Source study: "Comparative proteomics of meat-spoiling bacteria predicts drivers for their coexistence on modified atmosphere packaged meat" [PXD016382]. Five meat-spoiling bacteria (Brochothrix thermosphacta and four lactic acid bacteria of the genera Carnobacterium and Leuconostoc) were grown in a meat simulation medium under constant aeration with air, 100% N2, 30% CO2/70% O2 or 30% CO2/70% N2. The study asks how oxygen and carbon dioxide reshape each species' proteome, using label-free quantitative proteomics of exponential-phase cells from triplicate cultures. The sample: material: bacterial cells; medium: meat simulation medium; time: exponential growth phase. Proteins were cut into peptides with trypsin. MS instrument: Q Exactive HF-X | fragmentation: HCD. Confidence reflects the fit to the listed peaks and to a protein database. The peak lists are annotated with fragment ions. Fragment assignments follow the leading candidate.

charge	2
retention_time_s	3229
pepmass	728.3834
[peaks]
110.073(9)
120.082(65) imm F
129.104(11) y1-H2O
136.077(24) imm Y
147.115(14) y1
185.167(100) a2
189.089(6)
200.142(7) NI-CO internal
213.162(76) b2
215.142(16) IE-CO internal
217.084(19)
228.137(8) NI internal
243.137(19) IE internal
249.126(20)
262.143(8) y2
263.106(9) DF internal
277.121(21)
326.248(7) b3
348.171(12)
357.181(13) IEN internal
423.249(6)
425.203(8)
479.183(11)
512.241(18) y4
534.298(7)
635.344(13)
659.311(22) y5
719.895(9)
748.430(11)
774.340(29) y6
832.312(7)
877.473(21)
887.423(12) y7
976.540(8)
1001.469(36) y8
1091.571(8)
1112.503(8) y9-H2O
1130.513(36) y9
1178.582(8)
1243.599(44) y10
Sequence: LVIENIDFSYDK - 99%
PTMs: none | Mass error: +15.7 ppm | Share of listed intensity explained: 74% | Backbone bonds with an ion: 9 of 11 | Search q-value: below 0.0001 | Source protein: ABC transporter ATP-binding protein (KII88_08365, A0AB35G127) | Location: 299-310 | Organism: Leuconostoc gelidum | Precursor neutral mass: 1454.752 Da | Order taken from the database: L1-V2, S9-Y10
Likely co-fragmented peptide: TDFDVELTSAGTAK (2+, m/z 727.86): 217.08: b2, 479.18: b4, 534.30: y6, 635.34: y7, 748.43: y8, 877.47: y9, 976.54: y10, 1091.57: y11